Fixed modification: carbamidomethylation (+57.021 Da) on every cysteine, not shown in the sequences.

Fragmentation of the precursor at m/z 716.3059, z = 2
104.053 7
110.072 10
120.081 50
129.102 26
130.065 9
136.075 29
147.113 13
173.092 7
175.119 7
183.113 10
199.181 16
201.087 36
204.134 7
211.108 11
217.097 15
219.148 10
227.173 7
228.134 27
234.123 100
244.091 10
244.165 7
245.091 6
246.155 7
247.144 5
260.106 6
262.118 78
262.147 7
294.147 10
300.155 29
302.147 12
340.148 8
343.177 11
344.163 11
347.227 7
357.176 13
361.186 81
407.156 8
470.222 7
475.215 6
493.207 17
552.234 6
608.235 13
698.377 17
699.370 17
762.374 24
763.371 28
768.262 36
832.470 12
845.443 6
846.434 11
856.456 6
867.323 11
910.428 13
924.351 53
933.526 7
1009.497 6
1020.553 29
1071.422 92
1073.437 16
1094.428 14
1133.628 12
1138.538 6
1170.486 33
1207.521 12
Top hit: NFVFGVCDCEGK (99%)
Elemental formula: C61H90N16O20S2 | Monoisotopic mass: 1430.5959 Da | Mass error: +1.0 ppm | Explained intensity: 54% | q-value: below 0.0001
Interpreted peaks: 234.123 a2; 1071.422 y9; 361.186 b3; 262.118 b2; 924.351 y8; 120.081 immonium F; 768.262 y6; 1170.486 y10; 129.102 y1-18; 493.207 y4; 147.113 y1; 608.235 y5; 344.163 b3-17; 867.323 y7; 343.177 b3-18; 219.148 int(FV-28); 204.134 y2; 245.091 b2-17; 260.106 int(VC); 247.144 int(FV)
Likely co-fragmented peptide: AEVLSTGTDVLTVK [z=2] - 201.087 b2; 300.155 b3; 347.227 y3; 832.470 y8; 933.526 y9; 1020.553 y10

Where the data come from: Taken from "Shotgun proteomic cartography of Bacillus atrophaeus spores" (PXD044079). Sample origin: Bacillus atrophaeus ATCC 9372. Sample details: strain: ATCC 9372; material: spores; extract: SDS-PAGE single band, trypsin digest. Digestion of the proteins employed trypsin. Analysis was carried out on Q Exactive HF.